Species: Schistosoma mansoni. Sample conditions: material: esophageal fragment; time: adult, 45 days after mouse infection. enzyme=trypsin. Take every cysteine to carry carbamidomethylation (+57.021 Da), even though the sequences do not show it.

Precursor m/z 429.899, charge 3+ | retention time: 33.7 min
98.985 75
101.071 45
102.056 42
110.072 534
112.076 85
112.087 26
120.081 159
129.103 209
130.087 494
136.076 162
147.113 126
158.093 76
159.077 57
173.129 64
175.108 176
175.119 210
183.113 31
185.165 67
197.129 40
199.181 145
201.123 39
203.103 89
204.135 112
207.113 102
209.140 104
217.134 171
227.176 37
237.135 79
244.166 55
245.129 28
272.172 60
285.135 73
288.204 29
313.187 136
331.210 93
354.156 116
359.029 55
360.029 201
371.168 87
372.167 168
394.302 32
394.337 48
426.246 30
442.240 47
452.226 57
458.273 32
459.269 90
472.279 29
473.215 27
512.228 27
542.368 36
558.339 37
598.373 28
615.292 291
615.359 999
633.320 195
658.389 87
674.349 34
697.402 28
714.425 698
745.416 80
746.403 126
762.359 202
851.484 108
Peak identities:
m/z 175.12: y1+ +R
m/z 331.21: y3+ +GV
m/z 459.27: y4+ +Q
m/z 558.34: y5+ +V
m/z 615.36: y6+ +G
m/z 714.43: y7+ +V
m/z 851.48: y8+ +H
m/z 426.25: y8++
m/z 203.10: b2+ +TT
m/z 158.09: y1-NH3+
m/z 442.24: y4-NH3+
m/z 697.40: y7-NH3+
m/z 175.11: a2+
m/z 209.14: internal HV-CO
m/z 237.14: internal HV
m/z 285.14: internal FH
m/z 354.16: internal SFH-H2O
m/z 372.17: internal SFH
m/z 473.22: internal TSFH
m/z 101.07: immonium Q
m/z 110.07: immonium H
m/z 112.09: immonium R-NH3
m/z 120.08: immonium F
Sequence: TTSFHVGVQGVR
How sure: 0.99
PTMs: none
Formula: C56H90N18O17
Calculated mass: 1286.6731 Da
Backbone bonds with an ion: 8 of 11
Precursor neutral mass: 1286.675 Da
Order not fixed by the main ion series: S3-F4, G10-V11